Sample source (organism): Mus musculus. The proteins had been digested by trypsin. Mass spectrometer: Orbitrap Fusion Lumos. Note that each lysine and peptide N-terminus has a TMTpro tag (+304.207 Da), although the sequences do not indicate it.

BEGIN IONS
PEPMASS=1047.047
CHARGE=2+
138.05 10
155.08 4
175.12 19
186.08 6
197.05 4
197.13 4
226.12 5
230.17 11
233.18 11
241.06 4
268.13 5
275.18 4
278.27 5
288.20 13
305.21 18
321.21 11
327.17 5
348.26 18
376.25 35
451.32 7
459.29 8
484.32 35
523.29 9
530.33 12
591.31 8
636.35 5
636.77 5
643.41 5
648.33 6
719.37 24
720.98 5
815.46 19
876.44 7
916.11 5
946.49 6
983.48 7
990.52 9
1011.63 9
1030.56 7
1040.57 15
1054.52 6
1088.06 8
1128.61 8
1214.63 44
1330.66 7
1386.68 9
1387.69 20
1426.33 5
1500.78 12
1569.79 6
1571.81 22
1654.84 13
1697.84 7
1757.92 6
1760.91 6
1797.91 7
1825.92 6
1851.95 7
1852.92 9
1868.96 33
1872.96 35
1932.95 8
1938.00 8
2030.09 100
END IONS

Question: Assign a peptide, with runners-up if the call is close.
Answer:
- AM(+15.99)ALGDSSPQTTEPVLR (99%)

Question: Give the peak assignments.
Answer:
* 175.12 = y(1)
* 288.20 = y(2)
* 305.21 = intact tag
* 327.17 = int PQT
* 348.26 = a(1)
* 376.25 = b(1)
* 459.29 = b(2)-CH4SO
* 484.32 = y(4)
* 523.29 = b(2)
* 530.33 = b(3)-CH4SO
* 815.46 = y(7)
* 1040.57 = y(9)
* 1214.63 = y(11)
* 1386.68 = y(13)

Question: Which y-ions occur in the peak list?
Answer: y1, y2, y4, y7, y9, y11 and y13.

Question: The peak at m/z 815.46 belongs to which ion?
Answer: Peak at m/z 815.46, assigned y(7): the last 7 residues (TTEPVLR), charge 1+.